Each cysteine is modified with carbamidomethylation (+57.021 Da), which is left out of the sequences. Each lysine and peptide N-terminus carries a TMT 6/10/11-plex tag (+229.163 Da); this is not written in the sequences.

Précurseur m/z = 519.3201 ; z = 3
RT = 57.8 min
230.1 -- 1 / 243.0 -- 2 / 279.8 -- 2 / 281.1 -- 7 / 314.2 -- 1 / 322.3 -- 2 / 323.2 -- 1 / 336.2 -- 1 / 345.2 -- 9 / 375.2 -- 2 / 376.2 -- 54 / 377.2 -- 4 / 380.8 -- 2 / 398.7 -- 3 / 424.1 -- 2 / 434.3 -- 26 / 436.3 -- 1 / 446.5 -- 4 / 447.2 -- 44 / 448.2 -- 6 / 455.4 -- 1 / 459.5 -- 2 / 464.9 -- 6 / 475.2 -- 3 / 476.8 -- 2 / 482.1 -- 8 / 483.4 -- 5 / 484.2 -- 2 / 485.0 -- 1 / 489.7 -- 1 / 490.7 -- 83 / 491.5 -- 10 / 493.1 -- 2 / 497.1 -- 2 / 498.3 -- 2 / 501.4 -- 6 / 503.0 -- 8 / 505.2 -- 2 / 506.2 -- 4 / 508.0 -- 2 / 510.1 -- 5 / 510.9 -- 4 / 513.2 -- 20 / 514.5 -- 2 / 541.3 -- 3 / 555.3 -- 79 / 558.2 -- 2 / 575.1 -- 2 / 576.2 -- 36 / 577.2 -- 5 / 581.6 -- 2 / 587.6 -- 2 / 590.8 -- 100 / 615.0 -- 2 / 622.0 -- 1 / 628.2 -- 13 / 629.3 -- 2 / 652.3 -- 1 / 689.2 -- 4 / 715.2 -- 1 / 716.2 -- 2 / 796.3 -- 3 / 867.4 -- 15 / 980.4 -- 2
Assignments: 590.8 (b10++) | 490.7 (b8++) | 555.3 (b9++) | 376.2 (y1) | 447.2 (y2) | 576.2 (y3) | 434.3 (b7++) | 513.2 (prec-H2O+++) | 867.4 (b7) | 628.2 (b4) | 345.2 (y4++) | 482.1 (b8-H2O++ or b8-NH3++) | 448.2 (y2 13C) | 464.9 (y7++) | 577.2 (y3 13C) | 377.2 (y1 13C) | 398.7 (b6++) | 796.3 (b6) | 629.3 (b4 13C) | 558.2 (y3-H2O) | 380.8 (y5++)
Proposed sequence: EVAVPAAIEAK
Estimated confidence: 0.95
Mods: only the fixed ones
Chemical formula: C65[13C]8H124N14[15N]2O20
Theoretical neutral mass: 1554.9387 Da
Precursor error: -0.1 ppm
Intensity explained: 82%
Bonds covered: 6 of 10
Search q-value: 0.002
From protein: Leucine-rich repeat and fibronectin type III domain-containing protein 1 (Lrfn1, Q2WF71)
Protein positions: 609-619
Species: Mus musculus
Neutral mass: 1554.938 Da
Stretches of unproven order: E1-V4, P5-A6

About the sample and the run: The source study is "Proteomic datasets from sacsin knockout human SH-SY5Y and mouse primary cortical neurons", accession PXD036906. Species of origin: Mus musculus. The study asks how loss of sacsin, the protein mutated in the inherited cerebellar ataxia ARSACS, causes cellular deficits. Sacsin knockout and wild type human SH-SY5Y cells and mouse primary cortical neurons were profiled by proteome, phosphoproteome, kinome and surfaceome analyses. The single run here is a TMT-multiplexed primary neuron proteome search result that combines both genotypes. The protease here was trypsin. Fragmented using CID. Fragment m/z values are accurate only to about 0.5.